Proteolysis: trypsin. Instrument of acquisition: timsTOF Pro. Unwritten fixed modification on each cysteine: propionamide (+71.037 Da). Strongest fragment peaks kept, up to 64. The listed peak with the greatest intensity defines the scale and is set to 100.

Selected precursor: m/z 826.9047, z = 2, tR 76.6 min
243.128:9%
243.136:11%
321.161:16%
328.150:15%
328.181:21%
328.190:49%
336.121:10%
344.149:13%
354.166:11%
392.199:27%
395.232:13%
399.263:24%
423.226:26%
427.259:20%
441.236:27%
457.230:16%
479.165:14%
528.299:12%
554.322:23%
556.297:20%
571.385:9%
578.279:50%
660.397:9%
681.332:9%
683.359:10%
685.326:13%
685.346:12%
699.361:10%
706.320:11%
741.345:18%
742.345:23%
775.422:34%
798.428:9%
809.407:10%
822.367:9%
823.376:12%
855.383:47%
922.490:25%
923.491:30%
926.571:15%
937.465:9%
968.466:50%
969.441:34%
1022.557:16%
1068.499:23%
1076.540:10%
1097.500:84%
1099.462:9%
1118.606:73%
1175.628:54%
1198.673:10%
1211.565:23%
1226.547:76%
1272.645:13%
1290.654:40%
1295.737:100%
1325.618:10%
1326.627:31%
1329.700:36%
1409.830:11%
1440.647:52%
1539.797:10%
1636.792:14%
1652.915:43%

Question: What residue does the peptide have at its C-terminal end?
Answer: Residue: lysine (K).

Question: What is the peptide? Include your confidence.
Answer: LVDVEELNYWACK
P(correct): 0.99
Other candidates: none close

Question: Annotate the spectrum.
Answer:
321.161 y2
328.190 b3
344.149 DVE internal
392.199 y3
399.263 a4
427.259 b4
556.297 b5
578.279 y4
685.346 b6
741.345 y5
798.428 b7
855.383 y6
968.466 y7
1097.500 y8
1226.547 y9
1325.618 y10
1440.647 y11

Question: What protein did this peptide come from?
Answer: Long-chain-fatty-acid--CoA ligase 6 (ACSL6, Q9UKU0), residues 491 to 503.

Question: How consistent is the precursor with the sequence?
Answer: Since the calculated m/z is 826.9031, the error works out to +2.0 ppm.

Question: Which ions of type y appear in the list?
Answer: y2, y3, y4, y5, y6, y7, y8, y9, y10 and y11.